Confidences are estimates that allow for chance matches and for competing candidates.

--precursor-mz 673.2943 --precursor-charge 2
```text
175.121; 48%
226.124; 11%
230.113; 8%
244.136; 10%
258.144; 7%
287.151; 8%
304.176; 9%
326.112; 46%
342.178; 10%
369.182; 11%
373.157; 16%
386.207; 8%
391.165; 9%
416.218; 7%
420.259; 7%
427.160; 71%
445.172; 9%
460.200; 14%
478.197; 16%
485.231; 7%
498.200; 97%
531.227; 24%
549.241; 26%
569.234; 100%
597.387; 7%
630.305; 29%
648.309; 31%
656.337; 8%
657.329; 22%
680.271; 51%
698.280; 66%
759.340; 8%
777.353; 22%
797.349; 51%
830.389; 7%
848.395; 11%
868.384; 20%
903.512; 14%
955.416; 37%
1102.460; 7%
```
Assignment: AATM(+15.99)SAVEAATC(+47.98)R (fairly confident, 90%)
Calculated mass: 1344.5650 Da
Mass error: +6.7 ppm
Explained intensity: 79%
Bonds covered: 10 of 12
Protein match: Pyrroline-5-carboxylate reductase 3 (PYCR3, Q53H96)
Location: 255-267
Species: Homo sapiens
Neutral mass: 1344.574 Da
Order not fixed by the main ion series: A1-T3
Marked peaks:
m/z 175.121: y1
m/z 326.112: y2
m/z 427.160: y3
m/z 498.200: y4
m/z 569.234: y5
m/z 698.280: y6
m/z 797.349: y7
m/z 868.384: y8
m/z 955.416: y9
m/z 1102.460: y10
m/z 391.165: b4
m/z 478.197: b5
m/z 549.241: b6
m/z 648.309: b7
m/z 777.353: b8
m/z 848.395: b9
m/z 680.271: y6-H2O
m/z 373.157: b4-H2O
m/z 531.227: b6-H2O
m/z 759.340: b8-H2O
m/z 258.144: int(SAV)

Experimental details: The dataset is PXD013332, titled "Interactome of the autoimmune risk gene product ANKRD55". The sample was taken from Homo sapiens. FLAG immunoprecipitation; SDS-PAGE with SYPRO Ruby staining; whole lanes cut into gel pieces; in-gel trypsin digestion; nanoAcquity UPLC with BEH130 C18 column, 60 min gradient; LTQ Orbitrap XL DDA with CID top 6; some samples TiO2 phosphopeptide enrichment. Sample details: strain: HEK293; material: cells; genotype: overexpression of FLAG-ANKRD55 isoform 001; extract: total protein extract, FLAG immunoprecipitate; method: nanoLC-MS/MS, LTQ Orbitrap XL, DDA CID. Digestion protease: trypsin. Fragmentation type: CID.